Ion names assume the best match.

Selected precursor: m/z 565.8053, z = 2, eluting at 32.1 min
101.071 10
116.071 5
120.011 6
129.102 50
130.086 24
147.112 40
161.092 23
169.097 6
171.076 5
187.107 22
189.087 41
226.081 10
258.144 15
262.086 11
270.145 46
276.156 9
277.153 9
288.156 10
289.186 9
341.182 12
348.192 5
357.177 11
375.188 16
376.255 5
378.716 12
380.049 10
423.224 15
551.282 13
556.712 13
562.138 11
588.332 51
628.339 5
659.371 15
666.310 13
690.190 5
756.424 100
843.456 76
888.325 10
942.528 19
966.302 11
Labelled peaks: y1 at 147.112; y3 at 376.255; y5 at 588.332; y6 at 659.371; y7 at 756.424; y7^2 at 378.716; y8 at 843.456; y9 at 942.528; b2 at 189.087; b3 at 288.156; b4 at 375.188; y1-H2O at 129.102; y1-NH3 at 130.086; b2-H2O at 171.076; b3-H2O at 270.145; b4-H2O at 357.177; a2 at 161.092; int PA at 169.097; int SV at 187.107; int PDK at 341.182
Peptide: TSVSPAPDKTK (99%)
Calculated monoisotopic mass: 1129.5979 Da | Error: -1.6 ppm | From protein: Zinc finger protein 217 (ZNF217, O75362) | Taxon: Homo sapiens

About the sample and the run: The sample material stems from Homo sapiens. Experimental condition: material: cell line; strain: PEO4. Proteins were cut into peptides with trypsin. Fragment ions were generated by HCD.